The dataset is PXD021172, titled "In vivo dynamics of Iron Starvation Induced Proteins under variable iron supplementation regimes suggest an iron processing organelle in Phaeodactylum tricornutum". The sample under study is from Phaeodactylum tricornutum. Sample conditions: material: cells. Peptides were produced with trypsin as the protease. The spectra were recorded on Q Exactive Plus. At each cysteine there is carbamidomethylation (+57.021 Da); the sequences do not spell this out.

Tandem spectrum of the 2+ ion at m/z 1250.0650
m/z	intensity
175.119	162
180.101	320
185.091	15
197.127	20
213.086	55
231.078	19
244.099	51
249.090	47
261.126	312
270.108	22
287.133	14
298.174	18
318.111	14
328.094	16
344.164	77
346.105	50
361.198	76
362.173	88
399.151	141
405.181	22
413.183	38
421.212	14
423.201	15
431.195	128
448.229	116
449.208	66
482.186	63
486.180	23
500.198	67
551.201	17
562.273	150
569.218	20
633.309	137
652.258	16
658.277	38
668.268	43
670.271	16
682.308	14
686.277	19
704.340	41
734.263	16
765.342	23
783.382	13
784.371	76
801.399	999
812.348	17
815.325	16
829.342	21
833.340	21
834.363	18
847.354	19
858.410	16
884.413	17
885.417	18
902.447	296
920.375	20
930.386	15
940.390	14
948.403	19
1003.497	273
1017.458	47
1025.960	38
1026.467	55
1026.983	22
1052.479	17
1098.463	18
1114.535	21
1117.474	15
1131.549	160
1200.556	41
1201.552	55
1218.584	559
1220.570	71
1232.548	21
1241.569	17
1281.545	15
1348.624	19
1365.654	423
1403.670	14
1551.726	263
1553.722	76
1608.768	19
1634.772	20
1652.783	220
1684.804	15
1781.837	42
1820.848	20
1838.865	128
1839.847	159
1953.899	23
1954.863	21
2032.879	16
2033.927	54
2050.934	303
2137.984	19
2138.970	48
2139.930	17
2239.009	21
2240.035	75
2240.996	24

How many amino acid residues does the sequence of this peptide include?
22 amino acid residues.

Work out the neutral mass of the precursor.
Multiplying (m/z − 1.00728) by 2 gives a neutral mass of 2498.115 Da.

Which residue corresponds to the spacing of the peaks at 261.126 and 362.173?
Subtraction gives 101.047, which matches the residue mass of threonine (T) (101.048).

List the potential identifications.
IM(+15.99)TSPDGETWFSQTTPAANSWR
Confidence in the match: 0.99

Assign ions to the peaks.
* 175.119 = y1
* 185.091 = internal SP
* 197.127 = b2-64
* 213.086 = internal PD
* 231.078 = internal M(+15.99)T-18
* 249.090 = internal M(+15.99)T
* 261.126 = b2
* 270.108 = internal PDG
* 298.174 = b3-64
* 344.164 = b3-18
* 361.198 = y2
* 362.173 = b3
* 399.151 = internal PDGE
* 421.212 = a4
* 431.195 = b4-18
* 448.229 = y3
* 449.208 = b4
* 500.198 = internal PDGET
* 562.273 = y4
* 633.309 = y5
* 686.277 = internal PDGETW
* 704.340 = y6
* 783.382 = y7-18
* 784.371 = y7-17
* 801.399 = y7
* 829.342 = b8-18
* 847.354 = b8
* 885.417 = y8-17
* 902.447 = y8
* 930.386 = b9-18
* 948.403 = b9
* 1003.497 = y9
* 1017.458 = y18-17^2
* 1025.960 = y18^2
* 1026.467 = y18^2 iso1
* 1114.535 = y10-17
* 1131.549 = y10
* 1200.556 = y11-18
* 1201.552 = y11-17
* 1218.584 = y11
* 1241.569 = parent-17^2
* 1281.545 = b11
* 1348.624 = y12-17
* 1365.654 = y12
* 1551.726 = y13
* 1634.772 = y14-18
* 1652.783 = y14
* 1781.837 = y15
* 1820.848 = y16-18
* 1838.865 = y16
* 1953.899 = y17
* 2032.879 = y18-18
* 2050.934 = y18
* 2137.984 = y19
* 2138.970 = b20
* 2239.009 = y20